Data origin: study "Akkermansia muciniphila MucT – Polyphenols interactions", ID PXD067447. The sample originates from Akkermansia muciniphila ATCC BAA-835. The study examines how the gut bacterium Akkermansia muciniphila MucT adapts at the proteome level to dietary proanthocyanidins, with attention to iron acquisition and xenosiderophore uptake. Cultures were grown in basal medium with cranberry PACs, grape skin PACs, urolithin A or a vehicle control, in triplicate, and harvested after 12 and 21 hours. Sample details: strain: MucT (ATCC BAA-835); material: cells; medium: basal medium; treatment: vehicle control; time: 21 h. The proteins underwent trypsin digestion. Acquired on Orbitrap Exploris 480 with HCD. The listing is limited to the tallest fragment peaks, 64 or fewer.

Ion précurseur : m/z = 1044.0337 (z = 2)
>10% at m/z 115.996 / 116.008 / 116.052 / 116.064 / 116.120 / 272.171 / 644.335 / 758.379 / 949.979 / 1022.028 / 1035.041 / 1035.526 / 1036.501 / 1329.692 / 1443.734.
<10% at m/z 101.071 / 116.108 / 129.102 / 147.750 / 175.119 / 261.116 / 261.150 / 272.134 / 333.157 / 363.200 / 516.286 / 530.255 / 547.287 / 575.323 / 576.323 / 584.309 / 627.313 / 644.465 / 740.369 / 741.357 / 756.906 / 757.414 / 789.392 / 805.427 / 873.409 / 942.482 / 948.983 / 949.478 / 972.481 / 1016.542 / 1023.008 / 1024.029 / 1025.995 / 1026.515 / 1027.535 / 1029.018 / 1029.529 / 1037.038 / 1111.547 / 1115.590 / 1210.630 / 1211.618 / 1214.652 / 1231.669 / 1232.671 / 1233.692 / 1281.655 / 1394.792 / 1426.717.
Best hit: FGQQNTIAVRVDNPPSTSR, 99%
Monoisotopic mass: 2086.0556 Da; Precursor mass error: -1.3 ppm; Explained intensity: 54%; Bonds covered: 10 of 18; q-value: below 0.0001; From protein: Glycoside hydrolase family 2 sugar binding (Amuc_0290, B2UMS6); Organism: Akkermansia muciniphila; Observed mass: 2086.053 Da; Order taken from the database: F1-Q3, Q4-N5, T6-I7, A8-R10, P15-S16, T17-S18
Ion assignments:
758.38: y7
1329.69: b12
1035.53: precursor-NH3 2+
644.34: y6
1035.04: precursor-H2O 2+
1443.73: b13
175.12: y1
1281.66: y12-NH3
627.31: y6-NH3
1111.55: y10-NH3
972.48: y9
873.41: y8
741.36: y7-NH3
740.37: y7-H2O
547.29: y5
1210.63: y11-NH3
101.07: immonium Q
942.48: b9-NH3
789.39: b7
757.41: y14 2+ isotope
1115.59: b10
530.26: y5-NH3
1214.65: b11
333.16: b3
756.91: y14 2+
805.43: y15-NH3 2+
363.20: y3
1426.72: b13-NH3